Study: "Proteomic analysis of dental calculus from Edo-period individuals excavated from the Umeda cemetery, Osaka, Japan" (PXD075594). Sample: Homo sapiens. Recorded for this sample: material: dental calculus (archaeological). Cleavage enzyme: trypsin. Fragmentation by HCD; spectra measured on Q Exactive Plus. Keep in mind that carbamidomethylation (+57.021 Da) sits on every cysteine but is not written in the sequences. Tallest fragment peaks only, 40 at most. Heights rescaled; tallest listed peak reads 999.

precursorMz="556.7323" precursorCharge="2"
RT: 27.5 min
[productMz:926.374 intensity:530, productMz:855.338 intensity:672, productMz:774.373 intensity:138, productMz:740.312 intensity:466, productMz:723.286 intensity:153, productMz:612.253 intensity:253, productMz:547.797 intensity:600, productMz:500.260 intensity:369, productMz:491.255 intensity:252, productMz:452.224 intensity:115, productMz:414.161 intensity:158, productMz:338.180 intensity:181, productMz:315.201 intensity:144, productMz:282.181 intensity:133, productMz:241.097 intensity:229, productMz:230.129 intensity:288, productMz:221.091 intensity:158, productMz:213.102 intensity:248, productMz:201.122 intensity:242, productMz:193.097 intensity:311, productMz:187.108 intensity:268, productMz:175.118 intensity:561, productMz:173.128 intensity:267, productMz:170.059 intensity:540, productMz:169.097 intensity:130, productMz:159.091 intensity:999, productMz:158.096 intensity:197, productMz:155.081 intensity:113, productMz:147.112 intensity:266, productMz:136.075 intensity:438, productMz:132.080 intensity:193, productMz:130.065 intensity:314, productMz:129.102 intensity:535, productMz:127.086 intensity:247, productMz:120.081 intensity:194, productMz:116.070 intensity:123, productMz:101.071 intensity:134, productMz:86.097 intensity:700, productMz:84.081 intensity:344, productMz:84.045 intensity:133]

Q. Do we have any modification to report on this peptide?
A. Yes: deamidation on N3.

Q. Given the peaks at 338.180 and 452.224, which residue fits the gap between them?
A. With a residue mass of 114.043, asparagine (N) matches the gap of 114.044.

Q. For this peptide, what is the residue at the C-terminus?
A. R, arginine.

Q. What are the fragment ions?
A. W immonium = 159.091 | y6+ = 855.338 | y1+ = 175.118 | y7+ = 926.374 | y5+ = 740.312 | Y immonium = 136.075 | a2+ = 230.129 | y4+ = 612.253 | y2+ = 338.180 | y5-NH3+ = 723.286 | Q immonium = 101.071 | Q-NH3 immonium = 84.045 | y3+ = 452.224

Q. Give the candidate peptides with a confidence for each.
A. WAN(+0.98)QCNYR
Chance of being right: 99%

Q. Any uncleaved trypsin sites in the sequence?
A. Zero missed sites.

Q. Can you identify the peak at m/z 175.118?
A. Peak m/z 175.118 -> y1+: the last residue (R), charge 1+.

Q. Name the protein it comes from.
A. Cysteine-rich secretory protein 3 (CRISP3, P54108), residues 76 to 83.